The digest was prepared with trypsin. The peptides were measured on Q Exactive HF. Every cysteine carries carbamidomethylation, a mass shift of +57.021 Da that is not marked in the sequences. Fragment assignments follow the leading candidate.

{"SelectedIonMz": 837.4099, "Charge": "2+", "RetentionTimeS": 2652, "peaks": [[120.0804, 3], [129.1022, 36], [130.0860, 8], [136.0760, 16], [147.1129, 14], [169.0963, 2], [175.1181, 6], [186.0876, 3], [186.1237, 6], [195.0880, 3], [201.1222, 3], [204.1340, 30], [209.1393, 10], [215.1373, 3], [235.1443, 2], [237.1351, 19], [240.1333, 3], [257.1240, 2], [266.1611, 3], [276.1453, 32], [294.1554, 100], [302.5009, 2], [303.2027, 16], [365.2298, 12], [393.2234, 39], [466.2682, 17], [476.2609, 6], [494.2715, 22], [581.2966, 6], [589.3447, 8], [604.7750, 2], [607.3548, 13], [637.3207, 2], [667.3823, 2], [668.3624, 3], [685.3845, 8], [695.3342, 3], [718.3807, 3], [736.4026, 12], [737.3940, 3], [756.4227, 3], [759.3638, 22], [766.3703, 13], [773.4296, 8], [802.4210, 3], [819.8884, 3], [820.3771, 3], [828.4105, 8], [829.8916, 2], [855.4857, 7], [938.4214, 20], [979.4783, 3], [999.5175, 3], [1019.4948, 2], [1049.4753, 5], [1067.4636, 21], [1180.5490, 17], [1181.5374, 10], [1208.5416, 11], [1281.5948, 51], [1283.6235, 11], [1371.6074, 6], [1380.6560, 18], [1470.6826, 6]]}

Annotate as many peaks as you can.
147.1129: y1 +K, 204.1340: y2 +G, 303.2027: y3 +V, 466.2682: y4 +Y, 581.2966: y5 +D, 695.3342: y6 +N, 766.3703: y7 +A, 938.4214: y9 +GD, 1067.4636: y10 +E, 1180.5490: y11 +L, 1281.5948: y12 +T, 1380.6560: y13 +V, 759.3638: y14^2+ +H, 294.1554: b3 +GVH, 393.2234: b4 +V, 494.2715: b5 +T, 607.3548: b6 +L, 736.4026: b7 +E, 979.4783: b10 +GDA, 1208.5416: b12 +ND, 604.7750: b12^2+, 1371.6074: b13 +Y, 1470.6826: b14 +V, 130.0860: y1-NH3, 186.1237: y2-H2O, 276.1453: b3-H2O, 476.2609: b5-H2O, 589.3447: b6-H2O, 718.3807: b7-H2O, 129.1022: a2, 266.1611: a3, 365.2298: a4, 828.4105: p-H2O^2+, 186.0876: int(AN), 201.1222: int(VT), 209.1393: int(VH-CO), 215.1373: int(TL), 237.1351: int(VH), 136.0760: immonium Y

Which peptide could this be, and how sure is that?
GVHVTLEGDANDYVGK (99%)

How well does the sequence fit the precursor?
m/z calculated: 837.4101. Resulting error: -0.2 ppm.

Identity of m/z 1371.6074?
At m/z 1371.6074 the ion is b13, which denotes the first 13 residues (GVHVTLEGDANDY), charge 1+.

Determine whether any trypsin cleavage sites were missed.
No.

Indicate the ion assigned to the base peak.
m/z 294.1554 is labelled b3, which refers to the first 3 residues (GVH), charge 1+.